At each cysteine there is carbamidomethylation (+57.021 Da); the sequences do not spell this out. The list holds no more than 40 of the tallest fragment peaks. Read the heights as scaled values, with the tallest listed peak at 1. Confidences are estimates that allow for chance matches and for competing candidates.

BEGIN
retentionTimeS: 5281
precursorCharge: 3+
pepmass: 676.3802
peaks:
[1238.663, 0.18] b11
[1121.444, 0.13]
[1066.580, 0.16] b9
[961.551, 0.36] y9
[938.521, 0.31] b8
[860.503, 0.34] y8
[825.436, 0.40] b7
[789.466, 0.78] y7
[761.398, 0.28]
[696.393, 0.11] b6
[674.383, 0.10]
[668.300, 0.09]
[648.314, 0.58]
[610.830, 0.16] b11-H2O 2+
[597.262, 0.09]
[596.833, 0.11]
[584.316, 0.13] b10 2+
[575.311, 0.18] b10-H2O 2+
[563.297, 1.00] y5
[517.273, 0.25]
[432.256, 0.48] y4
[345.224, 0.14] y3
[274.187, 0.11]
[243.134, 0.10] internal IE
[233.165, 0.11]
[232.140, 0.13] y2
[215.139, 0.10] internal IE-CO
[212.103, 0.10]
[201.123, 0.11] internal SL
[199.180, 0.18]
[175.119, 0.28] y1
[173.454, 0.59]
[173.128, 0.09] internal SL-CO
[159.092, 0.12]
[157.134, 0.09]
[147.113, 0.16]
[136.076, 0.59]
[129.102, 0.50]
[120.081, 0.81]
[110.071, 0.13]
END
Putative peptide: KPLDIEELQTALIMSLGR 99%
Mods: none; Mass error: +2.7 ppm; Explained intensity: 52%; Cleavages seen: 11 of 17; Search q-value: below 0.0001; From protein: Two-component regulator (SMUL_1523, A0AA86DY48); Protein positions: 112-129; Species: Sulfurospirillum multivorans; Order not fixed by the main ion series: K1-E6

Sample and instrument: The study covers Sulfurospirillum multivorans and Sulfurospirillum cavolei NBRC 109482. Digestion of the proteins employed trypsin. MS2 spectra: HCD, acquired on Orbitrap Fusion.